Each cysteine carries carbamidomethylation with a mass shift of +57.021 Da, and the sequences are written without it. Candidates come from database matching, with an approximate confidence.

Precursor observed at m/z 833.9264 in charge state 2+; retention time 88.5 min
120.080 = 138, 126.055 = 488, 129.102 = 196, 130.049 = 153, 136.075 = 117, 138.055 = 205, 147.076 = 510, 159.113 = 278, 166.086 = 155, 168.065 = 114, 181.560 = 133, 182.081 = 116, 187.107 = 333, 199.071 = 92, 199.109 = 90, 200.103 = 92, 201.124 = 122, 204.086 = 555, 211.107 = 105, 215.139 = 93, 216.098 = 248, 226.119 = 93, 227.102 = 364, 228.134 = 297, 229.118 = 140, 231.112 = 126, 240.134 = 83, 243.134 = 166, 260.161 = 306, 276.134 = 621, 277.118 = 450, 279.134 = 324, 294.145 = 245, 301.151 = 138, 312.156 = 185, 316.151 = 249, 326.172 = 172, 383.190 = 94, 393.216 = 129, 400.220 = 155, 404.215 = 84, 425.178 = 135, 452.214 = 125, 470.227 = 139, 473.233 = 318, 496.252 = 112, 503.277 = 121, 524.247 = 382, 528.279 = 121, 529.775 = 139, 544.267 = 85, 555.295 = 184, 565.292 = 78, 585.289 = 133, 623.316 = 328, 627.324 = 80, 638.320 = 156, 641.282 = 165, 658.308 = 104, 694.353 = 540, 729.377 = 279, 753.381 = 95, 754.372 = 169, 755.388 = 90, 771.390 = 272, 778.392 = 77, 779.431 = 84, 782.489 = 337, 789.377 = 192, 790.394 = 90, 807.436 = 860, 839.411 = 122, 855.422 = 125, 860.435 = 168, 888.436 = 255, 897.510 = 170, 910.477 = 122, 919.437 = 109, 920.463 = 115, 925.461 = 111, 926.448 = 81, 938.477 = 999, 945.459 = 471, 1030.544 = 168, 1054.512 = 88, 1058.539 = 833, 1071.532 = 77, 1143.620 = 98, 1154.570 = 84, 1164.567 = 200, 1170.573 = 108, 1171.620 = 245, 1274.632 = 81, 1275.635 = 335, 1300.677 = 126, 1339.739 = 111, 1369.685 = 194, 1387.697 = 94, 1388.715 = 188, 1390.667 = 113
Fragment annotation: 147.08 = y1+ +Q, 260.16 = y2+ +L, 404.22 = y4+ +GS, 503.28 = y5+ +V, 729.38 = y7+ +PE, 1143.62 = y11+, 425.18 = b4+, 524.25 = b5+ +V, 623.32 = b6+ +V, 694.35 = b7+ +A, 807.44 = b8+ +L, 938.48 = b9+ +M, 1164.57 = b11+ +PE, 130.05 = y1-NH3+, 243.13 = y2-NH3+, 920.46 = b9-H2O+, 496.25 = a5+, 910.48 = a9+, 326.17 = int(PEV), 383.19 = int(PEVG), 470.23 = int(PEVGS)
Best hit: TGEHVVALMPEVGSLQ 0.99
Molecular formula: C72H119N19O24S | Calculated monoisotopic mass: 1665.8396 Da | Mass error: -0.8 ppm | From protein: Ganglioside-induced differentiation-associated protein 1-like 1 (GDAP1L1, Q96MZ0) | Protein positions: 123-138 | Measured neutral mass: 1665.838 Da | Cleavage: one end was not made by the enzyme | Order not fixed by the main ion series: T1-H4, P10-E11, G13-S14

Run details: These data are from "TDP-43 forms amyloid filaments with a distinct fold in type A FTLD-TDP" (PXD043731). The sample was sourced from Homo sapiens. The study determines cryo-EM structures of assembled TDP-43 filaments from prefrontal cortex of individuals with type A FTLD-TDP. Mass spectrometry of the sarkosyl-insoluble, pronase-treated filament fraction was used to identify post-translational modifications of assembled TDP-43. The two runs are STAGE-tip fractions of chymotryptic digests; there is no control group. Digestion of the proteins employed chymotrypsin. Instrument and fragmentation method: Orbitrap Eclipse, HCD.